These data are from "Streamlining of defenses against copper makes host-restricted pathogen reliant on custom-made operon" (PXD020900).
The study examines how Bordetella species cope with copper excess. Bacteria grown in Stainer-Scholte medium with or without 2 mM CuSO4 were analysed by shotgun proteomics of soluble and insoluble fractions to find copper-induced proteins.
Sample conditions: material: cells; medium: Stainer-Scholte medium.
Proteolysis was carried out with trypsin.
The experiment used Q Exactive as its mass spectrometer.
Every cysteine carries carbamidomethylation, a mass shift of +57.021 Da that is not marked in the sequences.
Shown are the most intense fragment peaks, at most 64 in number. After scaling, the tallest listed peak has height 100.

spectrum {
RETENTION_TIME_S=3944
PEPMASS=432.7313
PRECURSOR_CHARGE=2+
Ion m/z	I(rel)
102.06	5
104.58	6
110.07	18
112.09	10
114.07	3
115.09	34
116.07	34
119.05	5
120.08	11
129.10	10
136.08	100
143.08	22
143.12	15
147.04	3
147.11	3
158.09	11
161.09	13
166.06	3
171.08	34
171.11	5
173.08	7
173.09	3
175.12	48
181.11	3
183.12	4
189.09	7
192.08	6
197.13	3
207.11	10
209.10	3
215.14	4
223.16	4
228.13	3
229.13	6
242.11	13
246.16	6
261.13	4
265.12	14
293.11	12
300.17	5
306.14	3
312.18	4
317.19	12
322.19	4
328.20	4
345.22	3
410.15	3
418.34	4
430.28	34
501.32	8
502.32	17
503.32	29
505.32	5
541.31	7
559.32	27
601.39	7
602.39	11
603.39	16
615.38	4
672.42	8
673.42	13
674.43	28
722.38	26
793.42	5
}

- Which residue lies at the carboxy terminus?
  Arginine (R)

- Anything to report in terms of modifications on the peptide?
  Negative.

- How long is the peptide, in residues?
  Residues: 8.

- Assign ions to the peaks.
  102.06  imm. E
112.09  imm. R-NH3
115.09  a2
136.08  imm. Y
143.08  b2
158.09  y1-NH3
175.12  y1
229.13  y2-NH3
246.16  y2
265.12  internal-YE-CO
293.11  internal-YE
300.17  y3-NH3
306.14  b3
317.19  y3
430.28  y4
541.31  y5-H2O
559.32  y5
722.38  y6
793.42  y7

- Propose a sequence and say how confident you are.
  AAYELAAR - confident, 99%

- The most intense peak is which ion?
  Ion: imm. Y. m/z: 136.08. Corresponds to the immonium ion of tyrosine.

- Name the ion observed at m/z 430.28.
  The identity of the m/z 430.28 peak is y4: the last 4 residues (LAAR), charge 1+.